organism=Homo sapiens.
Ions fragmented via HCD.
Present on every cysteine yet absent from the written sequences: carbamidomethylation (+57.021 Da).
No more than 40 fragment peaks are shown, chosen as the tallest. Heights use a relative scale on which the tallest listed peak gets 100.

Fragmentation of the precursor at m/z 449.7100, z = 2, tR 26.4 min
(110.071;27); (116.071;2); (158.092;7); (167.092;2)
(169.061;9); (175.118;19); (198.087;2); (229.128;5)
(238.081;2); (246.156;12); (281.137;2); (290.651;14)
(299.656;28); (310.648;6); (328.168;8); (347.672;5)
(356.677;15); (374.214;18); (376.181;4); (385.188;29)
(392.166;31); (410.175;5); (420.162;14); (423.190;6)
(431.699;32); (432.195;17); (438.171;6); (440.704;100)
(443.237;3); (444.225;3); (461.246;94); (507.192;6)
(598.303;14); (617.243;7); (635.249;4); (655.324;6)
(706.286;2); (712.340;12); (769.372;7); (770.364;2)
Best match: EGGGHSQAR
P(correct): 99%
Mods: none
Elemental formula: C34H55N15O14
Calculated mass: 897.4053 Da
Mass error: +0.2 ppm
Matched intensity: 81%
Species: Homo sapiens
Measured neutral mass: 897.405 Da
Annotation: 110.071 imm(H); 158.092 y1-NH3; 169.061 b2-H2O; 175.118 y1; 229.128 y2-NH3; 246.156 y2; 290.651 y5-H2O++; 299.656 y5++; 328.168 y6++; 347.672 y7-H2O++; 356.677 y7++; 374.214 y3; 376.181 y8-H2O++; 385.188 y8++; 410.175 a5; 420.162 b5-H2O; 438.171 b5; 440.704 p-H2O++; 443.237 y4-H2O; 461.246 y4; 507.192 b6-H2O; 598.303 y5; 635.249 b7-H2O; 655.324 y6; 706.286 b8-H2O; 712.340 y7; 769.372 y8